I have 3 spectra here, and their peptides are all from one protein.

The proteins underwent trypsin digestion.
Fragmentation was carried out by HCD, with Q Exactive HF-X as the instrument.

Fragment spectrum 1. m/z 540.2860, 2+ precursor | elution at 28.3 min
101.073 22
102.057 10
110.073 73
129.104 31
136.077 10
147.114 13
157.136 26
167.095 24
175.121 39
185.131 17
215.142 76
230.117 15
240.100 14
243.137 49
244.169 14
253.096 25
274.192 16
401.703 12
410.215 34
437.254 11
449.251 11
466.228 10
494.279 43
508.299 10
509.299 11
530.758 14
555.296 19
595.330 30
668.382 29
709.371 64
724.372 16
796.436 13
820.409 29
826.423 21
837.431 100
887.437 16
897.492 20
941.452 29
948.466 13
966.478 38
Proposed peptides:
#1 IEQNTGYVR (confidence 0.99)
Matched peaks: 101.073 imm Q, 102.057 imm E, 136.077 imm Y, 175.121 y1, 215.142 a2, 243.137 b2, 274.192 y2, 410.215 y7-18^2+, 437.254 y3, 494.279 y4, 595.330 y5, 709.371 y6, 820.409 y7-17, 837.431 y7, 887.437 b8-18, 948.466 y8-18, 966.478 y8

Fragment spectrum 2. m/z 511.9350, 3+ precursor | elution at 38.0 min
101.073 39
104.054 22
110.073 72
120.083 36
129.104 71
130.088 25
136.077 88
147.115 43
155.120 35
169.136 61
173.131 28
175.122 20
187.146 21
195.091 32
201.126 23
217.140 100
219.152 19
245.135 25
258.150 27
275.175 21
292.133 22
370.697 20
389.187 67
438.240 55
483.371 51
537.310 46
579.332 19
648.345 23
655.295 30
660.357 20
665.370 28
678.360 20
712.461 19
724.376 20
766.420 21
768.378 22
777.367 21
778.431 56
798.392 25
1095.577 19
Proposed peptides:
#1 LMGHSELTQVYQK (confidence 0.99)
Matched peaks: 101.073 imm Q, 104.054 imm M, 110.073 imm H, 129.104 y1-18, 130.088 y1-17, 136.077 imm Y, 147.115 y1, 195.091 int GH, 217.140 a2, 245.135 b2, 258.150 y2-17, 275.175 y2, 292.133 int YQ, 438.240 y3, 537.310 y4, 648.345 y5-17, 655.295 b6, 665.370 y5, 766.420 y6, 768.378 b7, 1095.577 y9

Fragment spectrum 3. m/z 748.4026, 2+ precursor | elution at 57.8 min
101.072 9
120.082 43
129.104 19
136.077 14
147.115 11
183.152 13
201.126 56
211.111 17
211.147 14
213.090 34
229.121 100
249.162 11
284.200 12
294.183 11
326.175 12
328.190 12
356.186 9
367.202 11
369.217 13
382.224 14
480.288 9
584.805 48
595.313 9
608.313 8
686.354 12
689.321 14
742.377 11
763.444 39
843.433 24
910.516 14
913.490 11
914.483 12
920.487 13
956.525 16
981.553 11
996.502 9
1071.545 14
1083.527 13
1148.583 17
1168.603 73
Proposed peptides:
#1 EVVPDITFDIYGK (confidence 0.90)
Matched peaks: 120.082 imm F, 129.104 y1-18, 136.077 imm Y, 147.115 y1, 201.126 a2, 211.111 b2-18, 213.090 int PD, 229.121 b2, 326.175 int PDI, 328.190 b3, 367.202 y3, 480.288 y4, 584.805 y10^2+, 595.313 y5, 689.321 int PDITFD, 843.433 y7, 956.525 y8, 1071.545 y9, 1168.603 y10
Looks chimeric with: GVQLINHGEEALAFPGTTLFK [z=3] - 294.183 y2, 763.444 y7, 910.516 y8, 981.553 y9, 1148.583 b11

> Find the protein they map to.
UDP-N-acetylglucosamine--peptide N-acetylglucosaminyltransferase GtfA subunit (gtfA, A0ABM9V643, Leuconostoc gasicomitatum).

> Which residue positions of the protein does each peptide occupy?
IEQNTGYVR (95-103), EVVPDITFDIYGK (346-358), LMGHSELTQVYQK (380-392).

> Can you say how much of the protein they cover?
35 of its 502 residues (7%).